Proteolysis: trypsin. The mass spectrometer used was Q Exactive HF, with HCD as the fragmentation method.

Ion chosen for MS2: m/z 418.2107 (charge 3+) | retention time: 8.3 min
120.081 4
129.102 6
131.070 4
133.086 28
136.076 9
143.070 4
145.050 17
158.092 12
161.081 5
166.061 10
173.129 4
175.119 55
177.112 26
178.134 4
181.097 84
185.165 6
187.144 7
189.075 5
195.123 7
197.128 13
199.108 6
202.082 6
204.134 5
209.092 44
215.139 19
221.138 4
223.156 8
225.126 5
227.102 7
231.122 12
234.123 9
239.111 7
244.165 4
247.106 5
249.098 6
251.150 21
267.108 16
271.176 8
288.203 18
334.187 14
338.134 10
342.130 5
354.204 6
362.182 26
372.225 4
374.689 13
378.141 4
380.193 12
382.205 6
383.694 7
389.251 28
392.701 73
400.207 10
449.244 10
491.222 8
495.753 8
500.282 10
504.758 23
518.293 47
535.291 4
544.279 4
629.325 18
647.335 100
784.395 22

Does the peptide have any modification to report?
No reportable modification.

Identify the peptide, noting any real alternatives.
EPELHEETLR (0.99)

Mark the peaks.
  158.092 y1-NH3
  175.119 y1
  187.144 TL-CO internal
  197.128 TL-H2O internal
  199.108 a2
  209.092 b2-H2O
  215.139 TL internal
  223.156 LH-CO internal
  227.102 b2
  249.098 HE-H2O internal
  251.150 LH internal
  267.108 HE internal
  271.176 y2-NH3
  288.203 y2
  338.134 b3-H2O
  362.182 ELH-H2O internal
  372.225 y3-NH3
  380.193 ELH internal
  383.694 y6-H2O²⁺
  389.251 y3
  392.701 y6²⁺
  449.244 y7²⁺
  500.282 y4-H2O
  504.758 y8-H2O²⁺
  518.293 y4
  629.325 y5-H2O
  647.335 y5
  784.395 y6